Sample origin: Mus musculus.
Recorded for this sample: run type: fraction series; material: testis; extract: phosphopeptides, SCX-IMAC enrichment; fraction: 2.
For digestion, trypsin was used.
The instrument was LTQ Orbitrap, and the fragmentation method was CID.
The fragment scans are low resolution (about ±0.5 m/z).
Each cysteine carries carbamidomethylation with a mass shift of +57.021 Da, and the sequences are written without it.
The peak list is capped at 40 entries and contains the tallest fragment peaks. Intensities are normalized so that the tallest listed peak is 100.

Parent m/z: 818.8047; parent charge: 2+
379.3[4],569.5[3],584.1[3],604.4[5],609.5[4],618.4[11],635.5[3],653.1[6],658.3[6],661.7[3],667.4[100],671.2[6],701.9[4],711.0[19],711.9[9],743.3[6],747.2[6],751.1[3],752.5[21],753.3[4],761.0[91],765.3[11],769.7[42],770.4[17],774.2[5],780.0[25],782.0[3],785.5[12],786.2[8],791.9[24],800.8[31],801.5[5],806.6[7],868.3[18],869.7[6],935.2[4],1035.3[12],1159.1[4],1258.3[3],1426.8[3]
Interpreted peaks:
- y3+, 379.3
- y5+, 604.4
- y7+, 868.3
- y8+, 1035.3
- y11++, 667.4
- y12++, 711.0
- b11+, 1258.3
- y6-H2O+, 753.3
- y7-H3PO4+, 770.4
- y11-H3PO4++, 618.4
- y12-H2O++, 701.9
- b6-H2O+, 584.1
- b7-H3PO4+, 671.2
- b7-H2O+, 751.1
- b9-H3PO4+, 935.2
- parent-H3PO4++, 769.7
First choice: ESSPSNS[+79.9663]PS[+79.9663]PQGFR (80%); alternatively ESSPS[+79.9663]NSPS[+79.9663]PQGFR (15%)
Protein: Rab11 family-interacting protein 1 (Rab11fip1, Q9D620)
Organism: Mus musculus
Neutral mass: 1635.595 Da